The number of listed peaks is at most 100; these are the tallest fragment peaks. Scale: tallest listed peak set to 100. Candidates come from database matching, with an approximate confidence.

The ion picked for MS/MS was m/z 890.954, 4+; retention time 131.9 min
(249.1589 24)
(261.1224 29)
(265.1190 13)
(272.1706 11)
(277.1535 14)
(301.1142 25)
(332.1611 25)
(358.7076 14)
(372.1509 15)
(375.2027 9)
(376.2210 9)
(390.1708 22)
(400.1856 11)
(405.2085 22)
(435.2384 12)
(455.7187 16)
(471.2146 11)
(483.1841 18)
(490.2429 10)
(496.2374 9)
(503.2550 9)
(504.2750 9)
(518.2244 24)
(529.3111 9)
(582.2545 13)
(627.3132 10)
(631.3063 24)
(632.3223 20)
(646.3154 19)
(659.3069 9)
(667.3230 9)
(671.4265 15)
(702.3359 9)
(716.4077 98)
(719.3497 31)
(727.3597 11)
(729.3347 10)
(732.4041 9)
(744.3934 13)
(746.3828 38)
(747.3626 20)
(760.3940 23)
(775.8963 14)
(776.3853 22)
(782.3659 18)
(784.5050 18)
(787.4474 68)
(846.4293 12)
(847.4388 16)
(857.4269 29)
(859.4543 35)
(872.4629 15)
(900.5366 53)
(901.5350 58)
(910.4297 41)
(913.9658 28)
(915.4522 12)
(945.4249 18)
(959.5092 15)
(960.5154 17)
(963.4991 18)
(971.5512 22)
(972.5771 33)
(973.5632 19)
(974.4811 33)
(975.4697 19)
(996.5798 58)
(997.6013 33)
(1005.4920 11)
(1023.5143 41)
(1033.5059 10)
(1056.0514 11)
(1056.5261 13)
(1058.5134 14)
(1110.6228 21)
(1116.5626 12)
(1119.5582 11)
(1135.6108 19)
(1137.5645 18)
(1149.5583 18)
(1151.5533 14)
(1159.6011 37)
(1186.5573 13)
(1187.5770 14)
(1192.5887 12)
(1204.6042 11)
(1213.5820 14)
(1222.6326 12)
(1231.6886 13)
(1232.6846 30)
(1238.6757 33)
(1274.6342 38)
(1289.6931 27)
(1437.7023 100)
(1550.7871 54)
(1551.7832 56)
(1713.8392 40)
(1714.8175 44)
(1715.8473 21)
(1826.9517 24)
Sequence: YTKPYEQLLQADGQVLYIYDK(+57.02)DLNQVTER (fairly high)
Modifications: carbamidomethylation on K21
Matched intensity: 41%
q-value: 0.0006
Source protein: Outer-membrane lipoprotein carrier protein (lolA, Q1LQK4)
Location: 81-109
Neutral mass: 3559.787 Da
Assignments: 265.1190 b2; 301.1142 internal DGQ; 372.1509 internal QADG; 375.2027 b3-H2O; 376.2210 internal VLY; 400.1856 internal DGQV; 405.2085 y3; 455.7187 b7++; 503.2550 b8-H2O++; 504.2750 y4; 518.2244 internal PYEQ; 631.3063 internal PYEQL; 719.3497 y11++; 744.3934 internal PYEQLL; 746.3828 y6; 775.8963 y12++; 782.3659 b6; 857.4269 y13++; 859.4543 y7; 910.4297 b7; 913.9658 y14++; 963.4991 y15++; 974.4811 y8; 1005.4920 b8-H2O; 1023.5143 b8; 1056.0514 y17++; 1119.5582 b9-NH3; 1159.6011 y9; 1192.5887 b20-H2O++; 1204.6042 y20-NH3++; 1274.6342 y10; 1437.7023 y11; 1550.7871 y12; 1551.7832 y12 M+1; 1713.8392 y13; 1826.9517 y14

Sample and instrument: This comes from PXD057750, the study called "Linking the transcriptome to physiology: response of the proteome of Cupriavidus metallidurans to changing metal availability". Species of origin: Cupriavidus metallidurans CH34. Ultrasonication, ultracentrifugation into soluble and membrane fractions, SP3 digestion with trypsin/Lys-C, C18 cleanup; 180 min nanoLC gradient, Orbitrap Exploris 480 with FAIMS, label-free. Recorded for this sample: medium: Tris-buffered mineral salt medium with sodium gluconate. Protease: trypsin. Mass spectrometer Orbitrap Exploris 480, fragmentation HCD.